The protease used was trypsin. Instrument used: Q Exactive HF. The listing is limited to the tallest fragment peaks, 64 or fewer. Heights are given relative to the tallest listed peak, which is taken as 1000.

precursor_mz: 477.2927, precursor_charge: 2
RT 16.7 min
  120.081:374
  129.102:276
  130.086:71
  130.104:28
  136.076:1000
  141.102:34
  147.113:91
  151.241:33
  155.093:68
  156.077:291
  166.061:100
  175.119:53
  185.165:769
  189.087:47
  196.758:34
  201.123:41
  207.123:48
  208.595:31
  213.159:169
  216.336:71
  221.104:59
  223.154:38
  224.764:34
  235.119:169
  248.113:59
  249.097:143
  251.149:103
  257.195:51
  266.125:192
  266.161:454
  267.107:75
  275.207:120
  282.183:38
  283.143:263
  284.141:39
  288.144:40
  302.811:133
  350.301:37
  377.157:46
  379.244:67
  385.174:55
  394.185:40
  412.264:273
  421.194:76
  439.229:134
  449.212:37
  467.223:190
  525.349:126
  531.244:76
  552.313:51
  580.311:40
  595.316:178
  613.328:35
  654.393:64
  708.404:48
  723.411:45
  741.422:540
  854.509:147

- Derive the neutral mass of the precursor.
  952.571 Da. Working: subtract the proton mass 1.00728 from the m/z, then multiply by 2.

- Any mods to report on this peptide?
  No.

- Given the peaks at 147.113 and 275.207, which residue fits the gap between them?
  Delta = 128.094; match: lysine (K) (residue mass 128.095).

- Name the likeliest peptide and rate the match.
  1) VLSEIHKK (firm, 99%)

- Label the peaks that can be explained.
  129.10: y1-H2O, 130.09: y1-NH3, 130.10: y1-H2O isotope, 147.11: y1, 185.17: a2, 213.16: b2, 257.20: y2-H2O, 275.21: y2, 282.18: b3-H2O, 379.24: int. IHK, 412.26: y3, 467.22: int. SEIH, 525.35: y4, 654.39: y5, 723.41: y6-H2O, 741.42: y6, 854.51: y7

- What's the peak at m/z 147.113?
  m/z 147.113 is assigned as y1, that is, the last residue (K), charge 1+.

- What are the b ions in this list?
  b2.

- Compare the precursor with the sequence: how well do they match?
  The theoretical m/z is 477.2926, which gives an error of +0.3 ppm.

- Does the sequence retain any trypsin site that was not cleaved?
  The chain stayed uncut after K7, which makes 1.